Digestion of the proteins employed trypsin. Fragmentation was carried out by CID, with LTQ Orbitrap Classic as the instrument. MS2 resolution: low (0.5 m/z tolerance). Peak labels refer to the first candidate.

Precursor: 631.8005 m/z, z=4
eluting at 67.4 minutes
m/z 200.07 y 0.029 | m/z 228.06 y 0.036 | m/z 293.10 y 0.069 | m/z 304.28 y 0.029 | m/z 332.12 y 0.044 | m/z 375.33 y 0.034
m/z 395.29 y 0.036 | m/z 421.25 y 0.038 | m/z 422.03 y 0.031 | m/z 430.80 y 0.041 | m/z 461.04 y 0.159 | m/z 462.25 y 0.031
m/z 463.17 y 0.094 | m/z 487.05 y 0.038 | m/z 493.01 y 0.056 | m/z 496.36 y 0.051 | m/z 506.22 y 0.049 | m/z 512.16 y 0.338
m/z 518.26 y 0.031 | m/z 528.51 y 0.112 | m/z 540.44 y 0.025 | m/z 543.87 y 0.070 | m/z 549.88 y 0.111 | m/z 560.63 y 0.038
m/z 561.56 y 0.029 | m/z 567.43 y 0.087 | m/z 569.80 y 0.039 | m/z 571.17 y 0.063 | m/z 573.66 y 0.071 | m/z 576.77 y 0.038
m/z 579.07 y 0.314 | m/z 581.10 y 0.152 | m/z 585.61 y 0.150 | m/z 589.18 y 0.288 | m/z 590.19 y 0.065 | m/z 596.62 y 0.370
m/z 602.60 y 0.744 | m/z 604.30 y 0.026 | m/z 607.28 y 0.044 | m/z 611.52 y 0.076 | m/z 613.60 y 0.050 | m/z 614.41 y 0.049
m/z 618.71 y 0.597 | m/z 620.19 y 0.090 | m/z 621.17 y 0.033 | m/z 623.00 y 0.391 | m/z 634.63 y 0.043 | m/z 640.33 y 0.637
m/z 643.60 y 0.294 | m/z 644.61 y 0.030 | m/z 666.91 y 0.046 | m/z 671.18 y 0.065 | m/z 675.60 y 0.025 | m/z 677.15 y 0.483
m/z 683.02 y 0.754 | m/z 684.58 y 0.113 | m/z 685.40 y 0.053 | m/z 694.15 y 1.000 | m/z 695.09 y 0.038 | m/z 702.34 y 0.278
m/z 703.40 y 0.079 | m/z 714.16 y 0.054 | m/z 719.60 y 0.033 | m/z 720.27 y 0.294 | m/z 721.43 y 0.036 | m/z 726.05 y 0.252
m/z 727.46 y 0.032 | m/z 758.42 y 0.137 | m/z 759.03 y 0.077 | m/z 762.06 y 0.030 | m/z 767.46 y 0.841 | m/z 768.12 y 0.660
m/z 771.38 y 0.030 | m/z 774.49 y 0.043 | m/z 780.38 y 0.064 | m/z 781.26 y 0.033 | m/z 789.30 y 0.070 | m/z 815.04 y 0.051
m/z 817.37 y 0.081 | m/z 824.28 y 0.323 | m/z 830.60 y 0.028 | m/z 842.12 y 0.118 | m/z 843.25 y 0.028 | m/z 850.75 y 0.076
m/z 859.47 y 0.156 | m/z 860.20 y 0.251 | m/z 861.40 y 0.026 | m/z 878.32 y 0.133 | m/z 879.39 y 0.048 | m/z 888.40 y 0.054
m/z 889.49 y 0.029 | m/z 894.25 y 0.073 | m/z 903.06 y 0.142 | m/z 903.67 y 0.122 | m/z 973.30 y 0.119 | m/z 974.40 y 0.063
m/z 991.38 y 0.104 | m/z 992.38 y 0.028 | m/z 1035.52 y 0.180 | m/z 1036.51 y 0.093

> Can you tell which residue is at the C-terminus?
Lysine (K)

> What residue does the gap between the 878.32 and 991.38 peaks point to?
The gap amounts to 113.06; the matching residue is leucine or isoleucine (L/I) at residue mass 113.08.

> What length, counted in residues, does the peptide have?
Residues: 22.

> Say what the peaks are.
528.51 [y9++]; 579.07 [y10++]; 643.60 [y11++]; 694.15 [y12++]; 463.17 [y12+++]; 767.46 [y13++]; 512.16 [y13+++]; 824.28 [y14++]; 549.88 [y14+++]; 859.47 [y15++]; 903.06 [y16++]; 602.60 [y16+++]; 640.33 [y17+++]; 683.02 [y18+++]; 607.28 [b5+]; 720.27 [b6+]; 878.32 [b8+]; 991.38 [b9+]; 620.19 [b11++]; 758.42 [y13-H2O++]; 461.04 [b4-H2O+]; 589.18 [b5-H2O+]; 702.34 [b6-H2O+]; 703.40 [b6-H2O+ M+1]; 721.43 [b6+ M+1]; 879.39 [b8+ M+1]; 992.38 [b9+ M+1]

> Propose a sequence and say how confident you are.
EGYEQISAIFTETADQEKEHAK - 99%

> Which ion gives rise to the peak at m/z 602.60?
That peak, m/z 602.60, is y16+++: the last 16 residues (SAIFTETADQEKEHAK), charge 3+.

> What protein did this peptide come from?
Rubrerythrin (rbr, A0A0P0FUT1), residues 38 to 59.

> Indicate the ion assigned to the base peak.
m/z 694.15 is identified as y12++, representing the last 12 residues (TETADQEKEHAK), charge 2+.

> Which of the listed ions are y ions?
y9, y10, y11, y12, y13, y14, y15, y16, y17 and y18.